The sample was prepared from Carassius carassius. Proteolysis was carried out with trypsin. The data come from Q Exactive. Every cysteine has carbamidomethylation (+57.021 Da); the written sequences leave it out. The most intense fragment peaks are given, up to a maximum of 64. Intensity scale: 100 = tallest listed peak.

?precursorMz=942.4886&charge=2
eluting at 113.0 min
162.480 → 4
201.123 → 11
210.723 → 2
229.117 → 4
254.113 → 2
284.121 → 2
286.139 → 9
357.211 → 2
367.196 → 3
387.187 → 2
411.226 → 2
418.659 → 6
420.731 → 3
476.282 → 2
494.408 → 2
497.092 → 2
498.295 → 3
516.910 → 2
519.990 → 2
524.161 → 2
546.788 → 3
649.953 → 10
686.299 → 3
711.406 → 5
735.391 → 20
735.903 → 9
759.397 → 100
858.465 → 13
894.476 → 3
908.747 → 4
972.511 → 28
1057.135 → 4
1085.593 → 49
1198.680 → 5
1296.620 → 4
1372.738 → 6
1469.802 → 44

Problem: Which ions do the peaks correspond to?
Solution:
y4	476.282
y7 +PGE	759.397
y8 +V	858.465
y9 +N	972.511
y10 +I	1085.593
y11 +I	1198.680
y13 +SS	1372.738
y14 +P	1469.802
y14^2+	735.391
b2 +DI	229.117
b3 +G	286.139
b7	686.299
a2	201.123
internal GEP	284.121
internal PSSII	498.295

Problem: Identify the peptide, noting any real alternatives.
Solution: DIGEPSSIINVPGESTLR [99%]

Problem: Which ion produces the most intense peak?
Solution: The peak at m/z 759.397 comes from y7, that is, the last 7 residues (PGESTLR), charge 1+.

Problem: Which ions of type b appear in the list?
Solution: b2, b3 and b7.

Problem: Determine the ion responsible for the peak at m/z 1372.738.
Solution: The identity of the m/z 1372.738 peak is y13: the last 13 residues (SSIINVPGESTLR), charge 1+.